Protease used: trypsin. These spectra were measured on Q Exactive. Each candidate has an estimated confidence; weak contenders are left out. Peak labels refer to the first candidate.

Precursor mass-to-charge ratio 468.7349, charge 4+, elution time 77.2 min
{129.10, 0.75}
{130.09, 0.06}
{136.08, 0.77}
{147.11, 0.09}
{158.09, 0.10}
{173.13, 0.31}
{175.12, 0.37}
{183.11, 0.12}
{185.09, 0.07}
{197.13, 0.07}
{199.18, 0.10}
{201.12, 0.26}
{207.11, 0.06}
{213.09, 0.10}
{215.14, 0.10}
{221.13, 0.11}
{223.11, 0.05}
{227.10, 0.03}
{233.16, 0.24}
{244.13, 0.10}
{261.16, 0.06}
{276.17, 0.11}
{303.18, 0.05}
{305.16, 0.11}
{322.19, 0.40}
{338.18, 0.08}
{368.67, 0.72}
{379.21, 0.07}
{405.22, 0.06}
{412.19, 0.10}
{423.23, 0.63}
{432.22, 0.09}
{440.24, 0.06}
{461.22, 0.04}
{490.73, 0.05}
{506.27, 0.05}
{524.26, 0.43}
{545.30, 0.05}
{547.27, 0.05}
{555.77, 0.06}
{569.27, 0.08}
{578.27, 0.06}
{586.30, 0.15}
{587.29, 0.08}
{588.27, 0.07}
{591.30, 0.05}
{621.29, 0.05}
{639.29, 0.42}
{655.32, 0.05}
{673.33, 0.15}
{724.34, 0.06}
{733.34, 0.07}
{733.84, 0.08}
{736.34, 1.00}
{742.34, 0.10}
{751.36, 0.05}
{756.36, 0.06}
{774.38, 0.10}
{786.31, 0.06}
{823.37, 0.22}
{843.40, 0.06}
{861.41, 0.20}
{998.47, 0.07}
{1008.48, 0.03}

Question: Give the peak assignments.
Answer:
175.12 → y1
322.19 → y2
423.23 → y3
586.30 → y4
673.33 → y5
774.38 → y6
861.41 → y7
998.47 → y8
621.29 → y10++
742.34 → y12++
261.16 → b2
506.27 → b8++
158.09 → y1-NH3
305.16 → y2-NH3
569.27 → y4-NH3
655.32 → y5-H2O
756.36 → y6-H2O
843.40 → y7-H2O
490.73 → y8-H2O++
733.34 → y12-H2O++
591.30 → b10-H2O++
233.16 → a2
412.19 → internal YTF
136.08 → Y immonium
733.84 → y12-H2O++ isotope

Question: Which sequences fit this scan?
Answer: {"IFKEINEHSTSYTFR": "90%"}

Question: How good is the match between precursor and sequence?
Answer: From the calculated m/z, 468.7376, an error of -5.8 ppm follows.

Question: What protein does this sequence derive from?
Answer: Fatty acid synthase subunit beta (FAS1, P07149), residues 1751 to 1765.